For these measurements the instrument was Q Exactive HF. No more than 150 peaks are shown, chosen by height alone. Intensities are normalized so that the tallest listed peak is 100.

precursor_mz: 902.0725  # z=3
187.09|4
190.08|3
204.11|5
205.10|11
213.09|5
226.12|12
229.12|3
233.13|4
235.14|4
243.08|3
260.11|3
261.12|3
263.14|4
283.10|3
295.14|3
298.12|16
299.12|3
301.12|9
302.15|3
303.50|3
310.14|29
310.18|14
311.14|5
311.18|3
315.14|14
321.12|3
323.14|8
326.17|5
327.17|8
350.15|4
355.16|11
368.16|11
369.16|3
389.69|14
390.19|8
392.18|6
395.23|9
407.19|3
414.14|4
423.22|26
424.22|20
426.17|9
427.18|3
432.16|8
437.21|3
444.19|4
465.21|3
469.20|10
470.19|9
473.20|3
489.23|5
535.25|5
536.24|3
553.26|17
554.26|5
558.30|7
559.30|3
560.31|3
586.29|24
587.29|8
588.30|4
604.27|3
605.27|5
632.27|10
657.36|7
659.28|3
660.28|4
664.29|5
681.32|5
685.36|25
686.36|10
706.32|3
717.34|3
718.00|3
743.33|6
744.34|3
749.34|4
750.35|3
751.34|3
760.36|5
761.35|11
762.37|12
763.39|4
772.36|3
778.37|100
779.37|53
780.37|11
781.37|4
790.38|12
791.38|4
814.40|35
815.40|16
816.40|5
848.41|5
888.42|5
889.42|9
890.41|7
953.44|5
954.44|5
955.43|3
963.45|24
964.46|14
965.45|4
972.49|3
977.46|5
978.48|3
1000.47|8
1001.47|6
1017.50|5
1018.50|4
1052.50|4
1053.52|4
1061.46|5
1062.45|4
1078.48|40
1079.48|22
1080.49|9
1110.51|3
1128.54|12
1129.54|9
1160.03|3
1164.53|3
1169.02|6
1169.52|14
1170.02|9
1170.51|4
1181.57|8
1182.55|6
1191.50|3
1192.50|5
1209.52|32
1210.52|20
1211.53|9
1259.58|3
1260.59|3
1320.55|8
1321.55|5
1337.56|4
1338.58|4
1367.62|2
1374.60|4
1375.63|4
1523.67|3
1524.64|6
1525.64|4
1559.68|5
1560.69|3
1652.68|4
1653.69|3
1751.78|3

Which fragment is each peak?
310.18: y_2; 553.26: y_4; 681.32: y_5; 778.37: y_6; 389.69: y_6++; 963.45: y_8; 1078.48: y_9; 1209.52: y_10; 605.27: y_10++; 1337.56: y_11; 1523.67: y_12; 1652.68: y_13; 1751.78: y_14; 1169.02: y_19++; 205.10: b_2; 368.16: b_3; 465.21: b_4; 790.38: b_7; 953.44: b_8; 1052.50: b_9; 1181.57: b_10; 1367.62: b_11; 407.19: y_3-NH3; 535.25: y_4-H2O; 536.24: y_4-NH3; 664.29: y_5-NH3; 760.36: y_6-H2O; 761.35: y_6-NH3; 888.42: y_7-H2O; 1061.46: y_9-NH3; 1191.50: y_10-H2O; 1192.50: y_10-NH3; 1320.55: y_11-NH3; 660.28: y_11-H2O++; 1160.03: y_19-H2O++; 187.09: b_2-H2O; 350.15: b_3-H2O; 659.28: b_6-H2O; 772.36: b_7-H2O; 437.21: a_4; 762.37: a_7; 213.09: int(PD); 226.12: int(QP); 229.12: int(DI); 233.13: int(YP-CO); 235.14: int(YV-CO); 260.11: int(QM); 261.12: int(YP); 263.14: int(YV); 301.12: int(N[Deamidated]GQ); 310.14: int(PPD); 311.14: int(FY); 315.14: int(WQ); 326.17: int(PDI); 355.16: int(PQE); 392.18: int(DIY); 423.22: int(PPDI); 426.17: int(EWQ-H2O); 432.16: int(QMN[Deamidated]G); 444.19: int(EWQ); 469.20: int(PQEN); 473.20: int(YPPD); 489.23: int(PDIY); 586.29: int(PPDIY); 588.30: int(PDIYV); 632.27: int(PQENY); 685.36: int(PPDIYV); 717.34: int(PDIYVE); 311.18: y_2 isotope; 369.16: b_3 isotope; 390.19: y_6++ isotope; 427.18: int(EWQ-H2O) isotope; 554.26: y_4 isotope; 587.29: int(PPDIY) isotope; 686.36: int(PPDIYV) isotope; 779.37: y_6 isotope; 780.37: y_6 2nd isotope; 781.37: y_6 3rd isotope; 791.38: b_7 isotope; 954.44: b_8 isotope; 955.43: b_8 2nd isotope; 964.46: y_8 isotope; 965.45: y_8 2nd isotope; 1053.52: b_9 isotope; 1062.45: y_9-NH3 isotope; 1079.48: y_9 isotope; 1080.49: y_9 2nd isotope; 1169.52: y_19++ isotope; 1170.02: y_19++ 2nd isotope; 1170.51: y_19++ 3rd isotope; 1210.52: y_10 isotope; 1211.53: y_10 2nd isotope; 1321.55: y_11-NH3 isotope; 1338.58: y_11 isotope; 1653.69: y_13 isotope

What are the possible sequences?
GFYPPDIYVEWQMN[Deamidated]GQPQENYK
How sure: 99%